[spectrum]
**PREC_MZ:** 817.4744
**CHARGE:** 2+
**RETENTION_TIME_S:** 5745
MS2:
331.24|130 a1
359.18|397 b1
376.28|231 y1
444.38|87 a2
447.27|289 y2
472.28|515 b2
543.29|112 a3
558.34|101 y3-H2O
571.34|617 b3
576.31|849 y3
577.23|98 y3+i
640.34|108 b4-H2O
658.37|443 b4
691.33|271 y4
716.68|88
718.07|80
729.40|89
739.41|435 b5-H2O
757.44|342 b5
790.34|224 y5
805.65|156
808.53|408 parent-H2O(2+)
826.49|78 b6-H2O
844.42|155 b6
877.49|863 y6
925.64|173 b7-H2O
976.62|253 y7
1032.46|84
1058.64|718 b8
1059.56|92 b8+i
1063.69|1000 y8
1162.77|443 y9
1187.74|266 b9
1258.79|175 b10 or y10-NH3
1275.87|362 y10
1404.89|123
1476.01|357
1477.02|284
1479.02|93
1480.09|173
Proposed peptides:
* [TMT6plex]-ELVSVSVDEAK[TMT6plex] [99%]
PTMs: a TMT 6/10/11-plex tag on the N-terminus and a TMT 6/10/11-plex tag on K11
Chemical formula: C66[13C]8H126N14[15N]2O24
Calculated monoisotopic mass: 1632.9340 Da
Precursor mass error: +0.2 ppm
Explained intensity: 87%
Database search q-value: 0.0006
From protein: Uncharacterized protein (PAPYR_652, A0ABQ8UVQ0)
Residues: 55-65
Species: Paratrimastix pyriformis
Measured neutral mass: 1632.934 Da
Stretches of unproven order: none

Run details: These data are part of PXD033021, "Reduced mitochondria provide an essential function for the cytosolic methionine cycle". Sample from Paratrimastix pyriformis. Sample details: material: cells; tmt channels: differential centrifugation subcellular fractions (LOPIT). The proteins had been digested by trypsin. Instrument: Orbitrap Fusion; fragmentation: CID. Fragments were measured at unit resolution, so match them within 0.5 m/z.